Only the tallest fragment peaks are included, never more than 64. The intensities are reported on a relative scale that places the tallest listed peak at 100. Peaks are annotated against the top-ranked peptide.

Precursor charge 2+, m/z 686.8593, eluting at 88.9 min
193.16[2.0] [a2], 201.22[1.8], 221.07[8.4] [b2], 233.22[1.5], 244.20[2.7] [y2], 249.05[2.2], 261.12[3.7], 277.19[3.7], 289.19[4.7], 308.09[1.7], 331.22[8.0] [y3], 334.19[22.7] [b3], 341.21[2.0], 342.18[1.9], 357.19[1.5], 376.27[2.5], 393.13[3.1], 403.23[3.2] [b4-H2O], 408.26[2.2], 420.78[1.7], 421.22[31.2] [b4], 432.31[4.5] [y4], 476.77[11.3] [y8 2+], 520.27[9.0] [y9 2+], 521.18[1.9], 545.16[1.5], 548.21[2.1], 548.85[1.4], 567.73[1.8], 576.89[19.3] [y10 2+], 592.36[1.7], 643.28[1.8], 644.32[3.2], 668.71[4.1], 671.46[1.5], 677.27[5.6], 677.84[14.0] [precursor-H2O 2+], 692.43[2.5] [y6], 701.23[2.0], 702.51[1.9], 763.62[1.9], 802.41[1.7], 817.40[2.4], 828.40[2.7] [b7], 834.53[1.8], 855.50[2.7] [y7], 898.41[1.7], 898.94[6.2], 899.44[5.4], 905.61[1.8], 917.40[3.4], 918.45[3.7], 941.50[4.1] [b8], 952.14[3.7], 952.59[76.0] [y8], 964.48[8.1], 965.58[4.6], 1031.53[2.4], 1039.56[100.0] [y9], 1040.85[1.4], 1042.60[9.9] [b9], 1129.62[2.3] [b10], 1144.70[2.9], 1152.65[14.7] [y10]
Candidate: GYISPYFITSPK (prob. 0.99)
PTMs: none
Elemental formula: C67H97N13O18
Share of listed intensity explained: 75%
Bonds covered: 9 of 11
Precursor neutral mass: 1371.704 Da
Order not fixed by the main ion series: G1-Y2, P11-K12

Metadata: Sample: Prymnesium parvum. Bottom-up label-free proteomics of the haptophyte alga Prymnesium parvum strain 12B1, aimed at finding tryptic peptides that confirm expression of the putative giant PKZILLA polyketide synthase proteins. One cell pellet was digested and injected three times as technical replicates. Sample conditions: strain: 12B1; material: lyophilized cell pellet; extract: tryptic peptides (urea/SDS lysate). Digestion of the proteins employed trypsin. Data were collected with CID fragmentation on Orbitrap Fusion. Fragments were measured at unit resolution, so match them within 0.5 m/z.